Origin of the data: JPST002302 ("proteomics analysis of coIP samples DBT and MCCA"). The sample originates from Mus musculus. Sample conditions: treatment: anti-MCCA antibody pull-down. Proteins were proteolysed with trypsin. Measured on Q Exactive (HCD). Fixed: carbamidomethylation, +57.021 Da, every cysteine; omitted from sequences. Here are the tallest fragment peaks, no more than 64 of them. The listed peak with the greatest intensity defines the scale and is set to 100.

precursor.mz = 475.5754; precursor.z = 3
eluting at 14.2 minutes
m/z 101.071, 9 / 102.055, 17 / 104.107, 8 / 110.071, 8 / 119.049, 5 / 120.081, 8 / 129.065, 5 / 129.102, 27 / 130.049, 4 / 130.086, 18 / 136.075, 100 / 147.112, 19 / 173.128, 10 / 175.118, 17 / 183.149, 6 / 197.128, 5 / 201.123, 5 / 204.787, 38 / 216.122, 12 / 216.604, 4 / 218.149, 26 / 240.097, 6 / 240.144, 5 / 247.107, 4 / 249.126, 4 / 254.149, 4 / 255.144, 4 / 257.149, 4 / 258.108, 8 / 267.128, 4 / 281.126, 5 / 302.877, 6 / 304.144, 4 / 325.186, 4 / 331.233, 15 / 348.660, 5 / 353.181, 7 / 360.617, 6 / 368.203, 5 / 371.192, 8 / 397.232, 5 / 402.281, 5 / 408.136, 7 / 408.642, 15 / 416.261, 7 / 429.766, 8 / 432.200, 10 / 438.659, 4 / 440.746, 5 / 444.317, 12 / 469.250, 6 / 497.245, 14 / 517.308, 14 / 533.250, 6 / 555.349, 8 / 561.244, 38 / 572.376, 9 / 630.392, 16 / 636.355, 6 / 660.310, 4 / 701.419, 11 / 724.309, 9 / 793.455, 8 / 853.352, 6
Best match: M[Oxidation]RQEYEQLIAK (confidence 0.99)
Formula: C61H101N17O20S; Monoisotopic mass: 1423.7130 Da; Matched intensity: 60%; Cleavages seen: 9 of 10; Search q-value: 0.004; Species: Homo sapiens; Measured neutral mass: 1423.704 Da; Specificity: one end was not made by the enzyme; Order not fixed by the main ion series: M1-R2
Labelled peaks: [(147.11, "y1"), (218.15, "y2"), (331.23, "y3"), (444.32, "y4"), (572.38, "y5"), (701.42, "y6"), (304.14, "b2"), (432.20, "b3"), (216.60, "b3^2"), (561.24, "b4"), (281.13, "b4^2"), (724.31, "b5"), (853.35, "b6"), (129.10, "y1-18"), (130.09, "y1-17"), (201.12, "y2-17"), (555.35, "y5-17"), (240.14, "b2-64"), (368.20, "b3-64"), (497.25, "b4-64"), (660.31, "b5-64"), (533.25, "a4"), (240.10, "QE-18 internal"), (258.11, "QE internal"), (353.18, "EQL-18 internal"), (371.19, "EQL internal"), (101.07, "imm. Q"), (102.06, "imm. E"), (136.08, "imm. Y")]